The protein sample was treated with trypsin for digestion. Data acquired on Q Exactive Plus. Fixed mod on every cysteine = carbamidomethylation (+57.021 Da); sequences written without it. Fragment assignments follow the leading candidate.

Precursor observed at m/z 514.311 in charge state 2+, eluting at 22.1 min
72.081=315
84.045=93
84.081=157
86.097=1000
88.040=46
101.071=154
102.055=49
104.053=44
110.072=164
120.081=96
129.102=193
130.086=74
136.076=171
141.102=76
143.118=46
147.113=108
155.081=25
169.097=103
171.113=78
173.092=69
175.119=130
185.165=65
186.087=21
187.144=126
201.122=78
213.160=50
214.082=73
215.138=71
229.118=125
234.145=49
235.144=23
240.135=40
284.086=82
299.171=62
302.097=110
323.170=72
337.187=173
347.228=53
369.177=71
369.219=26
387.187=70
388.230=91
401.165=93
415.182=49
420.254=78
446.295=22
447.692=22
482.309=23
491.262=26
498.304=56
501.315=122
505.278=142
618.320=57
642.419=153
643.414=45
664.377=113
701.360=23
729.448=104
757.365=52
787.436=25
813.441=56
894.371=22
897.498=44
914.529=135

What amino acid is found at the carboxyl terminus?
The residue is lysine (K).

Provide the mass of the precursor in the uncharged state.
Subtract 1.00728 from the m/z and multiply the result by 2: 1026.607 Da.

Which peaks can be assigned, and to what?
147.113 y1 | 234.145 y2 | 347.228 y3 | 446.295 y4 | 642.419 y6 | 729.448 y7 | 914.529 y9 | 171.113 b2 | 299.171 b3 | 129.102 y1-H2O | 130.086 y1-NH3 | 420.254 y8-H2O^2 | 897.498 y9-NH3 | 369.177 b4-NH3 | 143.118 a2 | 185.165 int VL-CO | 186.087 int GQ | 201.122 int LS | 213.160 int VL | 72.081 Imm-V | 84.045 Imm-Q-NH3 | 84.081 Imm-K-NH3 | 86.097 Imm-L/I | 101.071 Imm-Q

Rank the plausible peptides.
IGQSPVVLSK
Certainty: high, 99%

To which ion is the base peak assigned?
m/z 86.097 is Imm-L/I: the immonium ion of leucine or isoleucine.

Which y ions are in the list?
y1, y2, y3, y4, y6, y7 and y9.

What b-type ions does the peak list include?
b2 and b3.